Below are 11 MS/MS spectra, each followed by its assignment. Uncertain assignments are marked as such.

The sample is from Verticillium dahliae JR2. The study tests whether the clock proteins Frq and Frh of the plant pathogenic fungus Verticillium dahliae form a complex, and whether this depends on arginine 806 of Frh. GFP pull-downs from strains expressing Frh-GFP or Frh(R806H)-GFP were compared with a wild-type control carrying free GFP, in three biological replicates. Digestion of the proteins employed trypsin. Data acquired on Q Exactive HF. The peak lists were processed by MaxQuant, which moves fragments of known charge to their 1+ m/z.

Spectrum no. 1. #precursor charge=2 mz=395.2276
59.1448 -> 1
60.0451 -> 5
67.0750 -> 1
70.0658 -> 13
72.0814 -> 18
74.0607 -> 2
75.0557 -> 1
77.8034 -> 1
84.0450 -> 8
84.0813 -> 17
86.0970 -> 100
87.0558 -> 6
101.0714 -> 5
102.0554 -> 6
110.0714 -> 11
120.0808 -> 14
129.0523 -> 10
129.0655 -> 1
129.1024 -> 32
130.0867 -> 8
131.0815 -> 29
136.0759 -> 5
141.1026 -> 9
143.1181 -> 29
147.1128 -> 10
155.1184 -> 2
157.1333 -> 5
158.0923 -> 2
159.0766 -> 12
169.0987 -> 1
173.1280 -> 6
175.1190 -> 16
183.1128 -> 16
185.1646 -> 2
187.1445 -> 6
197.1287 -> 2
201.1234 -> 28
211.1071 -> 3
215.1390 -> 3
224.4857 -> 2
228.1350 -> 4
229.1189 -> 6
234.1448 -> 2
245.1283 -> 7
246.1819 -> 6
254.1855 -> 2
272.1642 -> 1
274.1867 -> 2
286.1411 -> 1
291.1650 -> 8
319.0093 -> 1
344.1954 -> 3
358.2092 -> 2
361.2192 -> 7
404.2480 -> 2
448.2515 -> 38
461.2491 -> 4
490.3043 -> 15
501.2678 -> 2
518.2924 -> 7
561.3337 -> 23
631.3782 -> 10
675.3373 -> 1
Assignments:
y1 +K: 147.1128
y2 +S: 234.1448
y3 +G: 291.1650
y4 +I: 404.2480
y5 +N: 518.2924
y6 +L: 631.3782
b2 +SA: 159.0766
b3 +L: 272.1642
y1-H2O: 129.1024
y1-NH3: 130.0867
y5-NH3: 501.2678
a1: 60.0451
a2: 131.0815
immonium K-NH3: 84.0813
immonium L/I: 86.0970
immonium N: 87.0558
Proposed peptide: SALNIGSK (prob. 90%)

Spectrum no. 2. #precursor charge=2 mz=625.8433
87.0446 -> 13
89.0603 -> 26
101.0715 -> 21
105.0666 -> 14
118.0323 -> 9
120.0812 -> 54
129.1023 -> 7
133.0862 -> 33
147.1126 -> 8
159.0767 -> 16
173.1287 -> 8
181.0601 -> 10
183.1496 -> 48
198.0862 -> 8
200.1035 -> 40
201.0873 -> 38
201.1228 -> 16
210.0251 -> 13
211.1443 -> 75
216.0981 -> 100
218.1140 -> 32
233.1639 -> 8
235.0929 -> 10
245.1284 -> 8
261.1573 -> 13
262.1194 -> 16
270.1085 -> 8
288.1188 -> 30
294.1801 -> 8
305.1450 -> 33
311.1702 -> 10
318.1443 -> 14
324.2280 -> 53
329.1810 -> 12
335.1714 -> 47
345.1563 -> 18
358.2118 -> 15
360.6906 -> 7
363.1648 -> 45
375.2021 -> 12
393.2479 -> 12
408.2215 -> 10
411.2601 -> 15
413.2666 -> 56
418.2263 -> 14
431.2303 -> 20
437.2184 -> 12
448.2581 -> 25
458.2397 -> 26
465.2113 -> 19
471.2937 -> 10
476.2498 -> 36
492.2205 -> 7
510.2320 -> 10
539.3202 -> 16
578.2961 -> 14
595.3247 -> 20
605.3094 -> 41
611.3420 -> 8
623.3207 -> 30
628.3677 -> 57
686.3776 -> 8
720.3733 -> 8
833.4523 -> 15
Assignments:
y2 +QA: 218.1140
y3 +S: 305.1450
y4 +L: 418.2263
y6 +PI: 628.3677
b2 +TG: 159.0767
b3 +G: 216.0981
b4 +F: 363.1648
b5 +L: 476.2498
b6 +F: 623.3207
b7 +P: 720.3733
b8 +I: 833.4523
y2-H2O: 200.1035
y2-NH3: 201.0873
y3-NH3: 288.1188
y6-NH3: 611.3420
b3-H2O: 198.0862
b4-H2O: 345.1563
b5-H2O: 458.2397
b6-H2O: 605.3094
a4: 335.1714
a5: 448.2581
a6: 595.3247
int LS-CO: 173.1287
int PI-CO: 183.1496
int LS: 201.1228
int PI: 211.1443
int FP: 245.1284
int GGF: 262.1194
int LSQ-H2O: 311.1702
int PIL: 324.2280
int LSQ: 329.1810
int LFP: 358.2118
int GGFL: 375.2021
int PILS: 411.2601
int LFPI: 471.2937
int PILSQ: 539.3202
immonium Q: 101.0715
immonium F: 120.0812
Proposed peptide: TGGFLFPILSQA (prob. 99%)

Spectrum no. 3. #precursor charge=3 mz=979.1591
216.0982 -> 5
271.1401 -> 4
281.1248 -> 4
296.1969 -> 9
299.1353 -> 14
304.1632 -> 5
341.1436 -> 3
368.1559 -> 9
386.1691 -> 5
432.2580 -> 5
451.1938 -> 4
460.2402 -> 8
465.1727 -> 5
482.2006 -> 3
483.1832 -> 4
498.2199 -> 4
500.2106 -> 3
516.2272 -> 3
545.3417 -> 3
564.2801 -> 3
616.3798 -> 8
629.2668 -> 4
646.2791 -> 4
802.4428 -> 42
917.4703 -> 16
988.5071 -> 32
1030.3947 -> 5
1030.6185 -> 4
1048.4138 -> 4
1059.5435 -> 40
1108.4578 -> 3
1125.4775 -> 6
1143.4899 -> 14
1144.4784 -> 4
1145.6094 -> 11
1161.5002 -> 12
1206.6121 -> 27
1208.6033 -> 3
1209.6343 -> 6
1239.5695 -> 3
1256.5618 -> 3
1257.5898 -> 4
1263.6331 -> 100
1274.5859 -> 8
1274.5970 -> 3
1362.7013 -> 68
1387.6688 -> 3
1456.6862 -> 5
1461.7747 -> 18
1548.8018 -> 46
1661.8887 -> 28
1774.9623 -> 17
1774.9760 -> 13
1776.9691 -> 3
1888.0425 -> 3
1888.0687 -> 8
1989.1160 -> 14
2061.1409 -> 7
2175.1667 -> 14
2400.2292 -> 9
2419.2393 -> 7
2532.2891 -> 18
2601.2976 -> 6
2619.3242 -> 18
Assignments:
y2 +ER: 304.1632
y3 +K: 432.2580
y4 +L: 545.3417
y5 +A: 616.3798
y7 +GE: 802.4428
y8 +D: 917.4703
y9 +A: 988.5071
y10 +A: 1059.5435
y11 +F: 1206.6121
y12 +G: 1263.6331
y13 +V: 1362.7013
y14 +V: 1461.7747
y15 +S: 1548.8018
y16 +L: 1661.8887
y17 +L: 1774.9760
y18 +I: 1888.0425
y19 +T: 1989.1160
y21 +DA: 2175.1667
y22^2+ +D: 1145.6094
y23^2+ +Q: 1209.6343
y24 +N: 2532.2891
y25 +S: 2619.3242
b3 +GGT: 216.0982
b7: 646.2791
b11: 1048.4138
b12 +I: 1161.5002
b13 +L: 1274.5859
b14 +L: 1387.6688
y23-H2O: 2400.2292
y25-H2O: 2601.2976
b4-H2O: 299.1353
b5-H2O: 386.1691
b6-H2O: 500.2106
b12-H2O: 1143.4899
b12-NH3: 1144.4784
b15-H2O: 1456.6862
Proposed peptide: GGTTSNQDDATILLSVVGFAADGEALKER (prob. 99%)

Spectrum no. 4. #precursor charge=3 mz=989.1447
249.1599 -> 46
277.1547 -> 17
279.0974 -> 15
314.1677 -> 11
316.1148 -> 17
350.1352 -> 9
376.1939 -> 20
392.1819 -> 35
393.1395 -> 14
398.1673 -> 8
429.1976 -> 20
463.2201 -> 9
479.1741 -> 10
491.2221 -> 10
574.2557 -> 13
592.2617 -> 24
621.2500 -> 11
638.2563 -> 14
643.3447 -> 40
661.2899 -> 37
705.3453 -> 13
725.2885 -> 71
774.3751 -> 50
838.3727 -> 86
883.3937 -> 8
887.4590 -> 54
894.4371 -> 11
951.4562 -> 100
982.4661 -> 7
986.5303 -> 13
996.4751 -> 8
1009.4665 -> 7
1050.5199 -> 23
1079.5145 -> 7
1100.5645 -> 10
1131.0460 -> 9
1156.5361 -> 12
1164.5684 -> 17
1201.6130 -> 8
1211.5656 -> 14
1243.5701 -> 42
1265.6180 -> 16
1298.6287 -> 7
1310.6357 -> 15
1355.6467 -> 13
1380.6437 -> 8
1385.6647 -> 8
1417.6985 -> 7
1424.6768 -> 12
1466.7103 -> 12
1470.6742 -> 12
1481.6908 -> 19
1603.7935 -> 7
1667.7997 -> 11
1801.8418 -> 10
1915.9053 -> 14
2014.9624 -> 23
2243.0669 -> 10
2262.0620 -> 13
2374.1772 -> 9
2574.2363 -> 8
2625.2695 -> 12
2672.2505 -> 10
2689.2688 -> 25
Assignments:
y3 +NSR: 376.1939
y4 +D: 491.2221
y5 +M[Oxidation]: 638.2563
y6 +S: 725.2885
y7 +L: 838.3727
y8 +I: 951.4562
y9 +V: 1050.5199
y10 +N: 1164.5684
y11 +T: 1265.6180
y12 +D: 1380.6437
y13 +T: 1481.6908
y15 +SV: 1667.7997
y20^2+: 1131.0460
y21 +I: 2374.1772
y23 +AE: 2574.2363
y24 +D: 2689.2688
b2 +LY: 277.1547
b3 +D: 392.1819
b4 +A: 463.2201
b5 +E: 592.2617
b6 +I: 705.3453
b11: 1298.6287
b12 +S: 1385.6647
b17: 1915.9053
b18 +V: 2014.9624
y6-CH4SO: 661.2899
y7-CH4SO: 774.3751
y8-CH4SO: 887.4590
y9-CH4SO: 986.5303
y10-CH4SO: 1100.5645
y11-CH4SO: 1201.6130
y13-CH4SO: 1417.6985
y15-CH4SO: 1603.7935
y20-H2O: 2243.0669
y24-CH4SO: 2625.2695
y24-NH3: 2672.2505
b5-H2O: 574.2557
a2: 249.1599
int YD: 279.0974
int DAE: 316.1148
int YDA: 350.1352
int DAEI: 429.1976
int YDAE: 479.1741
Proposed peptide: LYDAEISQIHQSVTDTNVILSM[Oxidation]DNSR (prob. 99%)

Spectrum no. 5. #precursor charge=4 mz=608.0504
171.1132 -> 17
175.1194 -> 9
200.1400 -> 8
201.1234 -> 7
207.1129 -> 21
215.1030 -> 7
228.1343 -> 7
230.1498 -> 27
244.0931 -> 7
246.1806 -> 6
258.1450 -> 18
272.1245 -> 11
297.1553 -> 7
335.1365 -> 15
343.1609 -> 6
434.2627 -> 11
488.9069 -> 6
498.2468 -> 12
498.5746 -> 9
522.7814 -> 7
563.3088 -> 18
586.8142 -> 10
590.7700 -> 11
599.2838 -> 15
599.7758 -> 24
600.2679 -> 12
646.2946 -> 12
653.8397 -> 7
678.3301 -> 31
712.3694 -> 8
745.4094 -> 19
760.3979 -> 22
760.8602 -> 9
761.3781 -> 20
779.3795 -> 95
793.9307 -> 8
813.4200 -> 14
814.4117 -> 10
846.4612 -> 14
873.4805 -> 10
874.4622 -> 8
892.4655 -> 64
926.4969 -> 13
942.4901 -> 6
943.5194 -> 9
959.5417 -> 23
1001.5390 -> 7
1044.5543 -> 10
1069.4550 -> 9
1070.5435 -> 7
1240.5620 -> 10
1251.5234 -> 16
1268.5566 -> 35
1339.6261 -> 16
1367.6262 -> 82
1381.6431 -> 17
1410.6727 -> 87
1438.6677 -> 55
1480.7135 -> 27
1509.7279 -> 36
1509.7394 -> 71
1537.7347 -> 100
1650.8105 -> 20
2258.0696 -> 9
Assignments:
y2 +VK: 246.1806
y4 +ST: 434.2627
y5 +E: 563.3088
y6 +D: 678.3301
y7 +T: 779.3795
y8 +I: 892.4655
b2 +GL: 171.1132
b11^2+: 646.2946
b12 +F: 1438.6677
b13 +V: 1537.7347
b14 +I: 1650.8105
y7-H2O: 761.3781
y8-H2O: 874.4622
b13-NH3^2+: 760.8602
a12: 1410.6727
a13: 1509.7394
Proposed peptide: GLVQLQQEKDNFVITDESTVK, carrying a calcium ion in place of two protons (+37.947 Da) at an undetermined site (prob. 40%)

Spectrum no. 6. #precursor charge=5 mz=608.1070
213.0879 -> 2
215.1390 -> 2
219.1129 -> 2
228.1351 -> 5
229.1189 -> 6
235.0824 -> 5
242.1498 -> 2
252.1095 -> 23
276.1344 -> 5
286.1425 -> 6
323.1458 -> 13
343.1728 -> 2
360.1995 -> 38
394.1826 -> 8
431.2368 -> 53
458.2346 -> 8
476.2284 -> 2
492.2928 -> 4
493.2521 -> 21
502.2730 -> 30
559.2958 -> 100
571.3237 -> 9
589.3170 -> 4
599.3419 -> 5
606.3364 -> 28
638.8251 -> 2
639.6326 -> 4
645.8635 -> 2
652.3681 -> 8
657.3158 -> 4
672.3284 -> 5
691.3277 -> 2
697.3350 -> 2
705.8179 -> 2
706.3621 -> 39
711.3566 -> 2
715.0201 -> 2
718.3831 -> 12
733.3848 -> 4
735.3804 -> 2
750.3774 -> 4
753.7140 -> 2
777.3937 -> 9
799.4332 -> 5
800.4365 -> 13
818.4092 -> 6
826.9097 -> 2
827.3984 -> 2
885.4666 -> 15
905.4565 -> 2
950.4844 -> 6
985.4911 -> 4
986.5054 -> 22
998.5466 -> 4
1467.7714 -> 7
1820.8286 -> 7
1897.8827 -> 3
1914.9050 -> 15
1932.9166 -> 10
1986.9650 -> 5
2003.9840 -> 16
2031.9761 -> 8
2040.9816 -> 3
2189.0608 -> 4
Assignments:
y3 +GQR: 360.1995
y4 +A: 431.2368
y5 +A: 502.2730
y6 +G: 559.2958
y7 +F: 706.3621
y8 +A: 777.3937
y10 +GA: 905.4565
b2 +NH: 252.1095
b3 +A: 323.1458
b4 +A: 394.1826
b5 +V: 493.2521
b6 +L: 606.3364
b8 +PD: 818.4092
b17: 1932.9166
b18 +V: 2031.9761
b21^3+ +VGA: 753.7140
y3-NH3: 343.1728
b2-NH3: 235.0824
b5-NH3: 476.2284
b17-H2O: 1914.9050
a18: 2003.9840
int PD: 213.0879
int AF: 219.1129
int LN: 228.1351
int AAV: 242.1498
int AFG: 276.1344
Proposed peptide: NHAAVLPDC[Carbamidomethyl]NKNHFLNSVVGAAFGAAGQR isolated at M+1 (prob. 99%)

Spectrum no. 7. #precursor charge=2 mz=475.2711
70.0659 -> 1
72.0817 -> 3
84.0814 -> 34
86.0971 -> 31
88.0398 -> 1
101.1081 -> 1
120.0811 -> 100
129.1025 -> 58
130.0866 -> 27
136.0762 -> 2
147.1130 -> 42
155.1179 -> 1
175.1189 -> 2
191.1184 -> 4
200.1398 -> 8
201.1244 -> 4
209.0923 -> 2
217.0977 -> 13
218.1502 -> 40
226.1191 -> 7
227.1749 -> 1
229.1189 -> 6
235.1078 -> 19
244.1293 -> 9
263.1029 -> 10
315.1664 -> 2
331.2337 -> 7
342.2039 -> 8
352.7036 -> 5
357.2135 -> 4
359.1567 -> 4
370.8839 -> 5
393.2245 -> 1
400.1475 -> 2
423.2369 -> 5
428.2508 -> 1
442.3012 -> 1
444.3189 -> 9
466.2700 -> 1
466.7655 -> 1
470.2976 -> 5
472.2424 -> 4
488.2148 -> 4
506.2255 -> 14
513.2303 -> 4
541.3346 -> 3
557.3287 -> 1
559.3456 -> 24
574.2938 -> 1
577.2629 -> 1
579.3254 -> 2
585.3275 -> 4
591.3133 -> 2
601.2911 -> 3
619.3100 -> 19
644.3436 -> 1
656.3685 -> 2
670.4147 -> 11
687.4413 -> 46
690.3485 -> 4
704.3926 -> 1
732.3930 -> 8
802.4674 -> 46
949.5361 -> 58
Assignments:
y1 +K: 147.1130
y2 +A: 218.1502
y3 +I: 331.2337
y4 +L: 444.3189
y5 +D: 559.3456
y6 +K: 687.4413
y7 +D: 802.4674
b2 +FD: 263.1029
b4 +KD: 506.2255
b5 +L: 619.3100
b6 +I: 732.3930
y1-H2O: 129.1025
y1-NH3: 130.0866
y2-H2O: 200.1398
y2-NH3: 201.1244
y5-H2O: 541.3346
y6-NH3: 670.4147
y7-NH3^2+: 393.2245
b4-H2O: 488.2148
a2: 235.1078
a5: 591.3133
precursor-H2O^2+: 466.2700
precursor: 949.5361
int LI: 227.1749
int DL: 229.1189
int DK: 244.1293
int DLI: 342.2039
int KDL: 357.2135
int DKD: 359.1567
int KDLI: 470.2976
int DKDL: 472.2424
immonium K-NH3: 84.0814
immonium L/I: 86.0971
immonium D: 88.0398
immonium K: 101.1081
immonium F: 120.0811
Proposed peptide: FDKDLIAK (prob. 99%)

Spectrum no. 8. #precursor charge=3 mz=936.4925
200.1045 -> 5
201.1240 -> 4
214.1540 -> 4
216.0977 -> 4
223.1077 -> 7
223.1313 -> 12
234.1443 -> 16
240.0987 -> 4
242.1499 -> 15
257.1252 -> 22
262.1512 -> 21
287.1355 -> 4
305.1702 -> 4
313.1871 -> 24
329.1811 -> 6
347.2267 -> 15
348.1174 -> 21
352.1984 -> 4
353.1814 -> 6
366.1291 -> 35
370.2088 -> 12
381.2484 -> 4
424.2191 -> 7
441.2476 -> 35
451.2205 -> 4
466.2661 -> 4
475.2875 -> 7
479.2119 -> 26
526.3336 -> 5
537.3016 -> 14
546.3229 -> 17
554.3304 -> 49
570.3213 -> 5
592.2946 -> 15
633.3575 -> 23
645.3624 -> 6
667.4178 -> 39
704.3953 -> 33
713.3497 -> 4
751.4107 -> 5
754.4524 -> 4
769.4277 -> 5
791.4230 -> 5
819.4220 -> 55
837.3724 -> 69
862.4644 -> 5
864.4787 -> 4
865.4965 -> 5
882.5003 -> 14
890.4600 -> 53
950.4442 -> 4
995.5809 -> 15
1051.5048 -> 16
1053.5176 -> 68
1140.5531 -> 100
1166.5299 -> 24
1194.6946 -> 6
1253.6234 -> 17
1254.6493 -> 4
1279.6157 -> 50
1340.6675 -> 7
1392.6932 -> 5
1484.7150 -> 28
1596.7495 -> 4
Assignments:
y2 +SK: 234.1443
y3 +L: 347.2267
y4 +Q: 475.2875
y5 +A: 546.3229
y6 +S: 633.3575
y7 +A: 704.3953
y8 +D: 819.4220
y9 +A: 890.4600
y10 +Y: 1053.5176
y11 +S: 1140.5531
y12 +L: 1253.6234
y13 +S: 1340.6675
y15 +GS: 1484.7150
b3 +ALQ: 313.1871
b4 +Q: 441.2476
b5 +I: 554.3304
b6 +L: 667.4178
b7 +S: 754.4524
b8 +Q: 882.5003
b9 +L: 995.5809
b11 +QA: 1194.6946
b4-NH3: 424.2191
b5-NH3: 537.3016
b8-H2O: 864.4787
a5: 526.3336
int QA: 200.1045
int LS: 201.1240
int LQ-CO: 214.1540
int SQ: 216.0977
int LQ: 242.1499
int QQ: 257.1252
int SAQ: 287.1355
int LSQ: 329.1811
int LQQ: 370.2088
int SLSY: 451.2205
Proposed peptide: ALQQILSQLQAQGSSLSYADASAQLSK isolated at M+1 (prob. 99%)

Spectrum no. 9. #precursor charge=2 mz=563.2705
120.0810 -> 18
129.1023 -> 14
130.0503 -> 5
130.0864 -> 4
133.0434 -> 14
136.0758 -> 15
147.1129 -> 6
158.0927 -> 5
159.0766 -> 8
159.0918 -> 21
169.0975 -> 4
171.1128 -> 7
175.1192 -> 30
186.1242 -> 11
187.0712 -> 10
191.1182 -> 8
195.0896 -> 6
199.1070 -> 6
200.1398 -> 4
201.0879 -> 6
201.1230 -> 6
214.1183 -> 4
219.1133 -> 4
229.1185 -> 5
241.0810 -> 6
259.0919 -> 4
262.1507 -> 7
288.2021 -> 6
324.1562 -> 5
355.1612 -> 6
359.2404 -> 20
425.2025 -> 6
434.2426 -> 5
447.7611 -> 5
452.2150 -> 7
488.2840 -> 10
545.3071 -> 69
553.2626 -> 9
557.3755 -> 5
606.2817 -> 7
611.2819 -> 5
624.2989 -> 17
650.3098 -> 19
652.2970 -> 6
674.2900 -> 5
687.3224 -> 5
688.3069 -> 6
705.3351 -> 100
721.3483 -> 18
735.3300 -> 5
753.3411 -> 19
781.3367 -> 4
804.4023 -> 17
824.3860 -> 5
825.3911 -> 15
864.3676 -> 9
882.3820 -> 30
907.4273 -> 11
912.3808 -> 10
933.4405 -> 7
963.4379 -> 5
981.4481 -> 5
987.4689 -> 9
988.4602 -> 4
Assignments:
y1 +R: 175.1192
y6: 650.3098
y7 +A: 721.3483
y8 +W: 907.4273
b2 +FA: 219.1133
y1-NH3: 158.0927
b6-H2O: 674.2900
a2: 191.1182
immonium F: 120.0810
immonium W: 159.0918
Proposed peptide: FAWASEGTTR (prob. 99%)

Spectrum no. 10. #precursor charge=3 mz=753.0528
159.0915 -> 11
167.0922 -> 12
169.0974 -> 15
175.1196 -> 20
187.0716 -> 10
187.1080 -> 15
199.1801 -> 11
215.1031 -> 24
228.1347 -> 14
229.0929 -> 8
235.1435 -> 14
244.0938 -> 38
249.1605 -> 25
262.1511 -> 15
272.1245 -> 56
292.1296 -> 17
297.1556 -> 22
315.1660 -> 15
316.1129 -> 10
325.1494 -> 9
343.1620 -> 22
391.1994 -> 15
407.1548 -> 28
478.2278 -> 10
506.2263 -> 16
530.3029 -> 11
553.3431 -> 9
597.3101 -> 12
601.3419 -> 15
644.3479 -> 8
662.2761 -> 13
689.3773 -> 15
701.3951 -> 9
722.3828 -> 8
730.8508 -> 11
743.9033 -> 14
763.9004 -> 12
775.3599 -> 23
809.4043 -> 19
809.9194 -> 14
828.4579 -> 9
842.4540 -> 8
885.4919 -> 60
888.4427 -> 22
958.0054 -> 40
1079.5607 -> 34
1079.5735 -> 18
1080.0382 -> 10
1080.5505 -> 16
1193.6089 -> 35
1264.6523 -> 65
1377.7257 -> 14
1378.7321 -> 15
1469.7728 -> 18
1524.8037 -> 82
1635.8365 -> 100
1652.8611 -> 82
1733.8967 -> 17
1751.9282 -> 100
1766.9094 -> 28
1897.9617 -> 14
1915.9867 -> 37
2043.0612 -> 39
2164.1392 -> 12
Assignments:
y1 +R: 175.1196
y4 +QNI: 530.3029
y5 +A: 601.3419
y8 +GNL: 885.4919
y9 +H[Carbamidomethyl]: 1079.5735
y10 +N: 1193.6089
y10^2+: 597.3101
y11 +A: 1264.6523
y12 +L: 1377.7257
y12^2+: 689.3773
y13 +F: 1524.8037
y14 +Q: 1652.8611
y15 +V: 1751.9282
y16^2+ +Y: 958.0054
y18 +GA: 2043.0612
b2 +VD: 215.1031
b3 +G: 272.1245
b4 +A: 343.1620
b5 +Y: 506.2263
y14-NH3: 1635.8365
y16-NH3: 1897.9617
b4-H2O: 325.1494
a2: 187.1080
a4: 315.1660
a5: 478.2278
int VQ: 228.1347
int DGA: 244.0938
int GAY: 292.1296
int YVQ: 391.1994
int DGAY: 407.1548
y12 M+1: 1378.7321
Proposed peptide: VDGAYVQFLANH[Carbamidomethyl]GNLAQNIR (prob. 75%)

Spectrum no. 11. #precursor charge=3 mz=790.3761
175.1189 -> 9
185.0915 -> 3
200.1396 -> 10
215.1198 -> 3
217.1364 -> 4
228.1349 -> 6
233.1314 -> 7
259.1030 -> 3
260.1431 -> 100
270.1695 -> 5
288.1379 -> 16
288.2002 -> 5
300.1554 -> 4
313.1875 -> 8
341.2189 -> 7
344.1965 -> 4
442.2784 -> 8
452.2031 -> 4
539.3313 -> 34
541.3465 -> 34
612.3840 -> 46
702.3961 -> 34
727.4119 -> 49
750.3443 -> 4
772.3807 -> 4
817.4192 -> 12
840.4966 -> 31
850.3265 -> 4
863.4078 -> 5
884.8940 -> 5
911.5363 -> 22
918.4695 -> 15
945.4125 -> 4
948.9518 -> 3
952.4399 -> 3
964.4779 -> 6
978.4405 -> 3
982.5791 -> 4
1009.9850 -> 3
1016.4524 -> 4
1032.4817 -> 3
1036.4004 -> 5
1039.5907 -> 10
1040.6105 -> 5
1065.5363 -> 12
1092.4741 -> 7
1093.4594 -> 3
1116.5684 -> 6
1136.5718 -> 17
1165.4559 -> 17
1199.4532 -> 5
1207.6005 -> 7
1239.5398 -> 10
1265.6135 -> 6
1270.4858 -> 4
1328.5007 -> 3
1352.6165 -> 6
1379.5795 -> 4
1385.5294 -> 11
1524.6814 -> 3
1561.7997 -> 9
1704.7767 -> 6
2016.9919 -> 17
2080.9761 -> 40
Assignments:
y1 +R: 175.1189
y5: 541.3465
y6 +A: 612.3840
y7 +D: 727.4119
y8 +L: 840.4966
y9 +A: 911.5363
y10 +A: 982.5791
y11 +G: 1039.5907
b4: 452.2031
b10: 1036.4004
b11 +E: 1165.4559
b12 +Y: 1328.5007
b13 +G: 1385.5294
y15-H2O^2+: 772.3807
int ALD: 300.1554
int GAAL: 313.1875
Proposed peptide: WAGHPGEADDEYGAALDAPGLVR isolated at M+2 (prob. 99%)